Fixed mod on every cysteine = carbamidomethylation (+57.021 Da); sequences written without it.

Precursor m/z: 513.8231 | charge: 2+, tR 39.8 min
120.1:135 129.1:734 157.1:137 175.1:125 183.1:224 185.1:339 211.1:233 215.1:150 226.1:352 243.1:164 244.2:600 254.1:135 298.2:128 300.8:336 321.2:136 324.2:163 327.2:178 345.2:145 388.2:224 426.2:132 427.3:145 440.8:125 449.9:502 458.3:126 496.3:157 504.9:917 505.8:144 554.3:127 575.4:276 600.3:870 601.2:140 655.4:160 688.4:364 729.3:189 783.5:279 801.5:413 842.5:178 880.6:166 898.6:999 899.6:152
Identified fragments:
y2: 244.2
y3: 345.2
y5: 575.4
y6: 688.4
y7: 801.5
y8: 898.6
y8(2+): 449.9
b2: 226.1
b7: 783.5
b8: 880.6
y1-H2O: 129.1
y3-H2O: 327.2
y4-H2O: 458.3
b3-H2O: 321.2
b8(2+) or y8-H2O(2+): 440.8
p-H2O(2+): 504.9
y8+i: 899.6
ID: KPLIVMTPK [0.99]
Molecular formula: C48H87N11O11S; Calculated mass: 1025.6307 Da; Error: +0.9 ppm; Share of listed intensity explained: 58%; Precursor neutral mass: 1025.632 Da; Residues whose order the peaks leave open: V5-M6

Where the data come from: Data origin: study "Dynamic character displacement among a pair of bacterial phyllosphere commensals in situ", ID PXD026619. The study's record names Rhizobium sp. Leaf68 and Sphingomonas sp. Leaf257. The enzyme used for digestion was trypsin. Precursors were fragmented using HCD; instrument: Orbitrap Fusion. Fragment tolerance: 0.5 m/z.